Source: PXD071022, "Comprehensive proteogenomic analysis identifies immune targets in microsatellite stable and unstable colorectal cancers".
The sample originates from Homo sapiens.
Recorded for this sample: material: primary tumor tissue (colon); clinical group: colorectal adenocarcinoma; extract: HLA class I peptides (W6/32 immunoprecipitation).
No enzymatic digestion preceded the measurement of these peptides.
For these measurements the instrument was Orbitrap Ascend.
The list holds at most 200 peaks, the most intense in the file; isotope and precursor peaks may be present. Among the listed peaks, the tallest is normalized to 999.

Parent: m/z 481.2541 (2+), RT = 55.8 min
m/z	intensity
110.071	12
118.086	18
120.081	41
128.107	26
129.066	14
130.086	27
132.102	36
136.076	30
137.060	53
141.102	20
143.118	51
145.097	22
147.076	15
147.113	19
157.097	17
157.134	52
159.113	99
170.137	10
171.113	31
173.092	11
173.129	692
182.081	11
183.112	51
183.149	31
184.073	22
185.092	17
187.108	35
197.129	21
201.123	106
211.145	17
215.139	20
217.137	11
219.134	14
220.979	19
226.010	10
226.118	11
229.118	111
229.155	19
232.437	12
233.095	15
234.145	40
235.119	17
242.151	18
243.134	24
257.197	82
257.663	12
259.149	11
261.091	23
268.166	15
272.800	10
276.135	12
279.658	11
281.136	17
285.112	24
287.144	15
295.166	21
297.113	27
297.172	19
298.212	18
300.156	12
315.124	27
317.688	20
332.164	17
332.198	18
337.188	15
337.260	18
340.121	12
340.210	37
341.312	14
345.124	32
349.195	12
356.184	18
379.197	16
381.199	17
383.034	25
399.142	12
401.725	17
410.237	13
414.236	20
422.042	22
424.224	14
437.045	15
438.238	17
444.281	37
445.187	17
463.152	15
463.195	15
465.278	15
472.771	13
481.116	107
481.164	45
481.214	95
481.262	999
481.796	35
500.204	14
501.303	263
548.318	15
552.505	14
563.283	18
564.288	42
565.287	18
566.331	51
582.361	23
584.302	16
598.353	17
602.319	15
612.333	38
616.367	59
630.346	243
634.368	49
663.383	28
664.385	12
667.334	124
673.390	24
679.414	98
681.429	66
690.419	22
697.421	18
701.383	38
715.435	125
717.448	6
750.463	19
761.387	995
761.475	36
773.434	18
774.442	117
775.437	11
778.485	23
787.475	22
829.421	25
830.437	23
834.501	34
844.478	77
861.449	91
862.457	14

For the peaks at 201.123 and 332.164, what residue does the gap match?
The step is 131.041; methionine (M) has residue mass 131.040 and matches it.

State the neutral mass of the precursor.
960.494 Da, from (m/z − 1.00728) × 2.

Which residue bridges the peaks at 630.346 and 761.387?
A gap of 131.041 fits methionine (M), residue mass 131.040.

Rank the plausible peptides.
SIMEGPLSK - 0.99

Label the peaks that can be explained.
130.09: y1-NH3; 147.11: y1; 173.13: a2; 183.11: b2-H2O; 183.15: int. PL-CO; 201.12: b2; 211.15: int. PL; 233.10: int. ME-CO; 234.15: y2; 242.15: y5-H2O²⁺; 261.09: int. ME; 268.17: int. GPL; 332.16: b3; 381.20: y7²⁺; 444.28: y4; 501.30: y5; 612.33: y6-H2O; 630.35: y6; 761.39: y7

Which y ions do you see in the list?
y1, y2, y4, y5, y6 and y7.

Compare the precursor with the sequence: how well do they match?
theoretical_mz=481.2548; error=-1.4 ppm.